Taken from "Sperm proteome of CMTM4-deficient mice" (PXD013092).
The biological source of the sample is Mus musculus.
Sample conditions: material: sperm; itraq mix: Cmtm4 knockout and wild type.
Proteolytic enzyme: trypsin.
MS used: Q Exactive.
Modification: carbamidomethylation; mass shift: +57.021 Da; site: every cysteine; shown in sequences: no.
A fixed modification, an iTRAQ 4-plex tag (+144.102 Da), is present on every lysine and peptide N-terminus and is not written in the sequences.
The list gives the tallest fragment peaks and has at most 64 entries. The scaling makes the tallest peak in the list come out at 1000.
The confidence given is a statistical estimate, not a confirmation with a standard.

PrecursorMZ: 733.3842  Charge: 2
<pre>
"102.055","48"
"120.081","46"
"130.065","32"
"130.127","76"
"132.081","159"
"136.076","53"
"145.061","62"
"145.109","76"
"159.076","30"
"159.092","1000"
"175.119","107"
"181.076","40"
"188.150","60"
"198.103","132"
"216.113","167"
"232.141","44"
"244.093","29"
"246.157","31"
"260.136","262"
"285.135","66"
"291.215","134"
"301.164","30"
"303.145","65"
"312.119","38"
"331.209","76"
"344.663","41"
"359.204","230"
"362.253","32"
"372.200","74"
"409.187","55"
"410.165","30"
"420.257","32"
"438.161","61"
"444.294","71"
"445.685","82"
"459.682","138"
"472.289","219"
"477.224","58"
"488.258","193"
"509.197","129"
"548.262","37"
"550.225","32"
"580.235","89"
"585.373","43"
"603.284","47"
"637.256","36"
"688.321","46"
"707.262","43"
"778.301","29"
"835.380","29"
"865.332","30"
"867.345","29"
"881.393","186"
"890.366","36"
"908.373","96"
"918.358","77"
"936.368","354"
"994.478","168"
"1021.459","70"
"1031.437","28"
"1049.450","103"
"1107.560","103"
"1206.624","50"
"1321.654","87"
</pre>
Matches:
  DVLIFMDQNAR (99%)
PTMs: only the fixed ones | Formula: C61[13C]3H104N17[15N]O19S | Theoretical neutral mass: 1464.7517 Da | Error: +1.5 ppm | Share of listed intensity explained: 32% | Protein: Maestro heat-like repeat-containing protein family member 2B (Mroh2b, Q7M6Y6) | Protein positions: 1299-1309 | Organism: Mus musculus | Observed mass: 1464.754 Da
Annotation: b1 at 260.136, b2 at 359.204, b3 at 472.289, y4 at 488.258, y7 at 881.393, y8 at 994.478, y1 at 175.119, y9 at 1107.560, a2 at 331.209, intact tag at 145.109, a3 at 444.294, y10 at 1206.624, y5 at 603.284, imm F at 120.081, a1 at 232.141, b4 at 585.373, y2 at 246.157